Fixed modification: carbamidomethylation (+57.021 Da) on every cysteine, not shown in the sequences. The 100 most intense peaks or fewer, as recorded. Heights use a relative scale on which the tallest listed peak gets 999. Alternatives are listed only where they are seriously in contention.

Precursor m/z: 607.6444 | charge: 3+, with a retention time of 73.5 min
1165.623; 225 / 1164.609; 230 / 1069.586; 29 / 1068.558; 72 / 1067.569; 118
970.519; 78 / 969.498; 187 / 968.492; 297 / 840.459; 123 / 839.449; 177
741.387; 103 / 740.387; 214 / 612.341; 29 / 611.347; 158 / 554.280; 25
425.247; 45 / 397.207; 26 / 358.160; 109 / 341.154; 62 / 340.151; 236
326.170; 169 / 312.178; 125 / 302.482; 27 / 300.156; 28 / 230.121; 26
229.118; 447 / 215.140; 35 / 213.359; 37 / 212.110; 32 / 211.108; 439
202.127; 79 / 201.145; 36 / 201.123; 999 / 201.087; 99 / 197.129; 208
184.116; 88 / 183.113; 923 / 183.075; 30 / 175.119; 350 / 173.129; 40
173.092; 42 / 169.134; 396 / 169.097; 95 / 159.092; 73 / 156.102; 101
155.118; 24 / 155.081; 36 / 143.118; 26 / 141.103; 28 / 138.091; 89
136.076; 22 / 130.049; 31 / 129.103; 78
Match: EVEVEAPVEVEWLHR
ID confidence: near certain
Elemental formula: C82H125N21O26
Mass error: +0.5 ppm
Share of listed intensity explained: 76%
Measured neutral mass: 1819.911 Da
Stretches of unproven order: E1-V2, V4-A6, W12-L13
Assignments: 141.10 is internal AP-28, 159.09 is imm. W, 169.10 is internal AP, 169.13 is internal PV-28, 173.09 is internal EA-28, 175.12 is y1, 183.08 is internal EA-18, 197.13 is internal PV, 201.09 is internal EA, 201.12 is a2, 202.13 is a2 isotope, 211.11 is b2-18, 212.11 is b2-18 isotope, 229.12 is b2, 230.12 is b2 isotope, 300.16 is internal VEA, 312.18 is y2, 326.17 is internal PVE, 340.15 is b3-18, 341.15 is b3-18 isotope, 358.16 is b3, 397.21 is internal VEAP, 554.28 is internal PVEVE, 611.35 is y4, 740.39 is y5, 741.39 is y5 isotope, 839.45 is y6, 840.46 is y6 isotope, 968.49 is y7, 969.50 is y7 isotope, 1067.57 is y8, 1164.61 is y9, 1165.62 is y9 isotope

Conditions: Biological source: Microbacterium sp. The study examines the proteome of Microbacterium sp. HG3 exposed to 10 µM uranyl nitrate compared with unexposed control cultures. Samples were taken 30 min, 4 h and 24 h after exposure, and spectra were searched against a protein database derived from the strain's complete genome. Recorded for this sample: strain: HG3. The digestion used trypsin. Data were collected on Q Exactive HF.